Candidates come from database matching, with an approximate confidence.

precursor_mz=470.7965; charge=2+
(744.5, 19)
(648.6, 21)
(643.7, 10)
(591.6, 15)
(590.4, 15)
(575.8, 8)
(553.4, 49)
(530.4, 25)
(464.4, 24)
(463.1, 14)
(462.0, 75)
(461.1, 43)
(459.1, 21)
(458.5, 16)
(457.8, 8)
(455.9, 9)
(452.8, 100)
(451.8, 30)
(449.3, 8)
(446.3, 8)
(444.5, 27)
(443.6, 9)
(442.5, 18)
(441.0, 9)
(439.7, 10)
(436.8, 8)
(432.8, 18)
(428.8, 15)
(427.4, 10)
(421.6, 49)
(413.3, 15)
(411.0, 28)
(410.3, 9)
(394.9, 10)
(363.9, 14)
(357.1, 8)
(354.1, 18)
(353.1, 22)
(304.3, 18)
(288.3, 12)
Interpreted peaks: 288.3 [y2], 421.6 [y7++], 462.0 [precursor-H2O++], 530.4 [y4], 744.5 [y6]
Peptide: VPTIIELR (prob. 0.95)
PTMs: none
Calculated monoisotopic mass: 939.5753 Da
Mass error: +3.3 ppm
Explained intensity: 21%
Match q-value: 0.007
Measured neutral mass: 939.578 Da
Stretches of unproven order: T3-I4, I5-E6, L7-R8

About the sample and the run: The study covers Bathymodiolus thermophilus and Bathymodiolus azoricus. Sample conditions: material: gill tissue. Enzyme used for proteolysis: trypsin. Fragment m/z values are accurate only to about 0.5.